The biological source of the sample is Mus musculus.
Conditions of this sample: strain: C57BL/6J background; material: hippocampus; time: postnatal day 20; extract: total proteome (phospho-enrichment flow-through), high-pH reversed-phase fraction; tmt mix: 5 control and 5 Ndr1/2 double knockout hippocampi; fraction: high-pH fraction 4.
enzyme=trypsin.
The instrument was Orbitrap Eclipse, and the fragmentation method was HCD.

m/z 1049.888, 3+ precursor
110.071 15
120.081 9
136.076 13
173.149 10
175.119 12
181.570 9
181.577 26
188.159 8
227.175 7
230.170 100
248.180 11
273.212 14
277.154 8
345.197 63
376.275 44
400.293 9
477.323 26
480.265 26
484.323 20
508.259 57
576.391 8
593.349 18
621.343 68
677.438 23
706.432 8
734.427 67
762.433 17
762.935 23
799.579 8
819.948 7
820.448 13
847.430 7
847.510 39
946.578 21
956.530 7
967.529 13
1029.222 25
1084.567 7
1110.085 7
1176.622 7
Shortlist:
1) (tmt)-DYLLLVM(ox)EATDDGRLLEYDTVTK(tmt), 99%
Mods: a TMT 6/10/11-plex tag on the N-terminus, oxidation on M7 and a TMT 6/10/11-plex tag on K23 | Chemical formula: C134[13C]8H229N29[15N]2O46S | Intensity explained: 76% | Bonds covered: 13 of 22 | Protein match: Adipocyte plasma membrane-associated protein (Apmap, Q9D7N9) | Position in protein: 224-246 | Precursor neutral mass: 3146.642 Da | Residues whose order the peaks leave open: M7-D11, G13-L16, E17-D19
Peak assignments: 136.076: immonium Y, 227.175: internal LL, 230.170: whole tag, 277.154: internal YL, 345.197: b1, 376.275: y1, 477.323: y2, 480.265: a2, 508.259: b2, 576.391: y3, 593.349: a3, 621.343: b3, 677.438: y4, 706.432: a4, 734.427: b4, 762.433: y11++, 762.935: y11++ iso1, 819.948: y12++, 820.448: y12++ iso1, 847.510: b5, 946.578: b6, 1084.567: y7